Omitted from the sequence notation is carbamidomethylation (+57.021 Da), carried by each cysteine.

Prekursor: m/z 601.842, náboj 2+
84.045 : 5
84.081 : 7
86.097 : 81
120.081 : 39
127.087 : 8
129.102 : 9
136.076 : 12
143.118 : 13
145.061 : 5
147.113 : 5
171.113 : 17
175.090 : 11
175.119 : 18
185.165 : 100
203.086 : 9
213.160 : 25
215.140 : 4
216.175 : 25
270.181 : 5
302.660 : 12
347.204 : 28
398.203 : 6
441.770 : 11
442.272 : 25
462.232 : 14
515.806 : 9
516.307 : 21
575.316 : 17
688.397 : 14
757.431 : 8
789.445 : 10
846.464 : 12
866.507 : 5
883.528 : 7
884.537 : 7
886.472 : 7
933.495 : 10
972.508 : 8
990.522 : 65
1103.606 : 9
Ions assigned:
  175.119 y1+
  347.204 y3+
  462.232 y4+
  575.316 y5+
  688.397 y6+
  789.445 y7+
  846.464 y8+
  933.495 y9+
  990.522 y10+
  1103.606 y11+
  213.160 b2+
  270.181 b3+
  972.508 y10-H2O+
  185.165 a2+
  143.118 internal LG-CO
  145.061 internal GS
  171.113 internal LG
  215.140 internal TL
  86.097 imm L/I
Possible sequences:
1. VLGSGTLIDTAR (prob. 99%)
PTMs: none; Chemical formula: C51H91N15O18; Theoretical neutral mass: 1201.6667 Da; Share of listed intensity explained: 65%; Bond coverage: 10 of 11; Neutral mass: 1201.669 Da

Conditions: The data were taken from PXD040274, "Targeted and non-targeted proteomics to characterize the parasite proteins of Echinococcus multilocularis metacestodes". The sample was sourced from Echinococcus multilocularis. Proteolytic enzyme: trypsin. The fragmentation method was HCD.